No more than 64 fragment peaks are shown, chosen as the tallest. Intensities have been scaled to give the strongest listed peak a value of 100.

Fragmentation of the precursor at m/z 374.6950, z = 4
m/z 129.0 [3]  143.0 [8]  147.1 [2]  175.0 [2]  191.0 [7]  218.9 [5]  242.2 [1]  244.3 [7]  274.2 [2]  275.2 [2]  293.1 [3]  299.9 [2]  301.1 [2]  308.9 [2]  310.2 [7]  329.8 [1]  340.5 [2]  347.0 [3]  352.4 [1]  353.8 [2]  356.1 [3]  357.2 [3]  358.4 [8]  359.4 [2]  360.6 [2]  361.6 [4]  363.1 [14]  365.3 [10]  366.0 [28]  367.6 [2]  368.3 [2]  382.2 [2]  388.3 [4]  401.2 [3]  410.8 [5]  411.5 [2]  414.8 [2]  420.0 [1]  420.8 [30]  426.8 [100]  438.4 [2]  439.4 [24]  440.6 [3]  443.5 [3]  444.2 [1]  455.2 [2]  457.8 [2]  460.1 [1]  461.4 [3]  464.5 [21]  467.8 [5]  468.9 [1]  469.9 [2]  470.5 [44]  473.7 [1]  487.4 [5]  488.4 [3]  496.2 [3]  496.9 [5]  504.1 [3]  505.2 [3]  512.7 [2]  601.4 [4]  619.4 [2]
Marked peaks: b2 (218.9); y6++ (382.2); y3 (388.3); y7++ (410.8); y11-H2O+++ (420.8); y11+++ (426.8); y8++ (439.4); y12-H2O+++ (464.5); y12+++ (470.5); y4 (487.4); b4 (504.1); b5 (619.4)
Best hit: SMREDGGFEVIKK (secure, 99%)
Formula: C64H106N18O21S; Calculated mass: 1494.7501 Da; Matched intensity: 56%; Backbone bonds with an ion: 8 of 12; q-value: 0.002; Order not fixed by the main ion series: R3-E4, F8-E9, I11-K13

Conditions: Sampled organism(s): Lathyrus oleraceus. Conditions of this sample: strain: k-8274 (cv. Vendevil, highly responsive); material: root; treatment: Rhizobium leguminosarum bv. viciae RCAM 1026 + arbuscular mycorrhizal fungi; time: 4 weeks growth; medium: non-sterile soil. Cleavage enzyme: trypsin. MS instrument: LTQ Orbitrap | fragmentation: CID. Expect fragment mass errors of up to 0.5 m/z.